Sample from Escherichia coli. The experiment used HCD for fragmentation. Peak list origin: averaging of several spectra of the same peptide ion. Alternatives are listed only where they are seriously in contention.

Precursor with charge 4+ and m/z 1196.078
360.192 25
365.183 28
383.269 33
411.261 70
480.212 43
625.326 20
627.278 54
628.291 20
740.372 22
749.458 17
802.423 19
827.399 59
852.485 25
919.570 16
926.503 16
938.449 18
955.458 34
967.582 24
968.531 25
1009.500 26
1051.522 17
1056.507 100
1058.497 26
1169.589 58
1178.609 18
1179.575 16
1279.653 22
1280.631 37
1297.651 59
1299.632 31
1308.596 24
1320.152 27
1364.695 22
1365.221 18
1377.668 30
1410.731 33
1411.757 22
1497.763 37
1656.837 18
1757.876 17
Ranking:
1. SPLLPQLGLGADYTYSN[Deamidated]GYRDAN[Deamidated]GINSNATSASLQLTQSIFDMSK	tentative
2. SPLLPQLGLGADYTYSNGYRDAN[Deamidated]GINSN[Deamidated]ATSASLQLTQSIFDMSK	doubtful
3. SPLLPQLGLGADYTYSNGYRDAN[Deamidated]GIN[Deamidated]SNATSASLQLTQSIFDMSK	doubtful
4. SPLLPQLGLGADYTYSN[Deamidated]GYRDANGINSN[Deamidated]ATSASLQLTQSIFDMSK	doubtful
Annotated peaks for the leading candidate: y9 (1056.507) | b4 (411.261) | y11 (1297.651) | y7 (827.399) | y10 (1169.589) | y5 (627.278) | y4 (480.212) | y13 (1497.763) | y11-17 (1280.631) | y8 (955.458) | y12 (1410.731) | a4 (383.269) | y3 (365.183) | y6 (740.372) | y12+i (1411.757) | y5+i (628.291) | b7 (749.458) | b9 (919.570)